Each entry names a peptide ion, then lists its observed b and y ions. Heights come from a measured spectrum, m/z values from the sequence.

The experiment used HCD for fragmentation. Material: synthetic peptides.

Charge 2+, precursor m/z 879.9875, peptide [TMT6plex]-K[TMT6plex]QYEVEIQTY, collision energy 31
[182.081,7.0] "y_1";
[283.129,4.0] "y_2";
[411.187,2.0] "y_3";
[553.834,16.0] "b_5++";
[587.428,4.0] "b_1";
[618.355,100.0] "b_6++";
[674.897,38.0] "b_7++";
[715.487,3.0] "b_2";
[738.927,47.0] "b_8++";
[789.451,11.0] "b_9++";
[878.550,3.0] "b_3";
[1007.593,11.0] "b_4";
[1106.661,9.0] "b_5";
[1235.704,26.0] "b_6";
[1348.788,13.0] "b_7";
[1476.846,4.0] "b_8"

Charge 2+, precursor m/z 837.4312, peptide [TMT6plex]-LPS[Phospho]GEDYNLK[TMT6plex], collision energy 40
[343.254,100.0] "b_1";
[376.276,62.0] "y_1";
[440.307,3.0] "b_2";
[489.360,31.0] "y_2";
[603.403,23.0] "y_3";
[766.466,28.0] "y_4";
[881.493,8.0] "y_5";
[1067.557,7.0] "y_7"

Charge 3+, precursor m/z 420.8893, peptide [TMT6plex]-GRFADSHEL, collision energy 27
[132.102,7.0] "y_1";
[222.150,3.0] "b_2++";
[261.145,2.0] "y_2";
[388.716,38.0] "b_5++";
[398.203,1.0] "y_3";
[432.232,24.0] "b_6++";
[485.235,3.0] "y_4";
[500.762,100.0] "b_7++";
[565.283,14.0] "b_8++";
[863.457,2.0] "b_6"

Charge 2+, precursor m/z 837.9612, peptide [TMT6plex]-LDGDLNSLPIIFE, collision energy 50
[148.060,6.0] "y_1";
[295.129,7.0] "y_2";
[343.254,14.0] "b_1";
[458.281,31.0] "b_2";
[515.303,9.0] "b_3";
[630.330,100.0] "b_4";
[743.414,22.0] "b_5";
[857.457,23.0] "b_6";
[944.489,10.0] "b_7"

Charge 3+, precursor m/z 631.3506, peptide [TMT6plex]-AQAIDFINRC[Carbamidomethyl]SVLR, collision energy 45
[175.119,96.0] "y_1";
[288.203,10.0] "y_2";
[301.207,35.0] "b_1";
[387.271,5.0] "y_3";
[395.721,2.0] "y_6++";
[429.266,70.0] "b_2";
[452.743,2.0] "y_7++";
[474.303,12.0] "y_4";
[500.303,77.0] "b_3";
[509.285,2.0] "y_8++";
[582.819,25.0] "y_9++";
[613.387,17.0] "b_4";
[629.859,3.0] "b_9++";
[634.334,20.0] "y_5";
[640.332,2.0] "y_10++";
[696.874,2.0] "y_11++";
[709.874,1.0] "b_10++";
[728.414,100.0] "b_5";
[732.393,3.0] "y_12++";
[753.390,3.0] "b_11++";
[790.435,1.0] "y_6";
[796.422,2.0] "y_13++";
[859.466,2.0] "b_13++";
[875.482,16.0] "b_6";
[988.567,3.0] "b_7";
[1102.609,4.0] "b_8"

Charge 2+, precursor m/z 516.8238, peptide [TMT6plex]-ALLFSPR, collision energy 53
[175.119,27.0] "y_1";
[272.172,19.0] "y_2";
[301.207,73.0] "b_1";
[359.204,8.0] "y_3";
[414.291,100.0] "b_2";
[506.272,5.0] "y_4";
[527.375,48.0] "b_3";
[619.356,3.0] "y_5";
[674.444,6.0] "b_4";
[732.440,2.0] "y_6"

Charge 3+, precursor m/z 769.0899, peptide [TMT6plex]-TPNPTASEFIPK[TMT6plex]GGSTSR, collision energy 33
[331.218,100.0] "b_1";
[509.796,50.0] "y_8++";
[542.314,16.7] "b_3";
[639.872,16.7] "y_10++";
[882.478,16.7] "y_15++";
[988.026,66.7] "y_17++";
[1018.584,33.3] "y_8"

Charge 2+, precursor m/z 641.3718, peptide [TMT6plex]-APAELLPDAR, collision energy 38
[175.119,13.0] "y_1";
[246.156,100.0] "y_2";
[301.207,31.0] "b_1";
[398.260,1.0] "b_2";
[458.236,4.0] "y_4";
[469.297,2.0] "b_3";
[571.320,2.0] "y_5";
[598.340,13.0] "b_4";
[684.404,4.0] "y_6";
[711.424,11.0] "b_5";
[813.446,1.0] "y_7";
[824.508,6.0] "b_6";
[884.484,1.0] "y_8";
[981.536,11.0] "y_9";
[1036.588,6.0] "b_8"